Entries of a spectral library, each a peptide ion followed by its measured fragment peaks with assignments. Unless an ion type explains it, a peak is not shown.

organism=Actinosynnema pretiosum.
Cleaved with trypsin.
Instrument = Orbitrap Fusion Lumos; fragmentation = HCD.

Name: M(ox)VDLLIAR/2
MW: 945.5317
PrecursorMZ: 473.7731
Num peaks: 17
158.092 11 y1-NH3
175.119 56 y1
183.112 9 b2-CH4SO
199.180 13 int(LL-CO)
219.116 88 a2
227.175 17 int(LL)
246.156 26 y2
247.111 14 b2
298.139 16 b3-CH4SO
328.187 7 int(VDL)
342.204 43 y6-NH3^2
359.239 41 y3
362.137 21 b3
585.407 91 y5
683.406 7 y6-NH3
700.434 100 y6
799.503 18 y7
Probability: 99%